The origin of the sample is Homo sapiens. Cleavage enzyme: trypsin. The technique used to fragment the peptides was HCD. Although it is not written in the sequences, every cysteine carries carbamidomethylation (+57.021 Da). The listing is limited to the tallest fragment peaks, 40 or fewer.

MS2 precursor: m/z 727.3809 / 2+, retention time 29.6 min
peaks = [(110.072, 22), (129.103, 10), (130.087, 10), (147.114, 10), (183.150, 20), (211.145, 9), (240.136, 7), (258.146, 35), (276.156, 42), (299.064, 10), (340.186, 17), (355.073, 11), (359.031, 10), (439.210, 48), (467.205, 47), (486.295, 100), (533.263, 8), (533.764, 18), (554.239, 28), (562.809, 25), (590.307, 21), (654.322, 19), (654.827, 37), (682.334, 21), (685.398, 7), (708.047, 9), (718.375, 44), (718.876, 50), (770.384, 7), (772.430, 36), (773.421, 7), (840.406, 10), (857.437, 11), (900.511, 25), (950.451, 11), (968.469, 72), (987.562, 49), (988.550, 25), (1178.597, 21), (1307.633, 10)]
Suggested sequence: [Gln->pyro-Glu]-QAFHSKSAQPIEK - 99%
Modifications: cyclisation to pyroglutamate on the N-terminus
Mass error: +7.6 ppm
Share of listed intensity explained: 82%
Bond coverage: 10 of 12
Protein's organism: Homo sapiens
Measured neutral mass: 1452.747 Da
Order not fixed by the main ion series: Q1-F3
Ion assignments: y4 486.295, b9 968.469, precursor-18(2+) M+1 718.876, y9 987.562, a4 439.210, b4 467.205, precursor-18(2+) 718.375, y2 276.156, y7 772.430, y2-18 258.146, b5 554.239, y8 900.511, y10(2+) 562.809, imm. H 110.072, b11 1178.597, b6 682.334, PI-28 internal 183.150, b12(2+) 654.322, PIE internal 340.186, b9-18 950.451, y1 147.114, y1-18 129.103, b12 1307.633, b8 840.406, y1-17 130.087, PI internal 211.145, b10(2+) 533.263, y6 685.398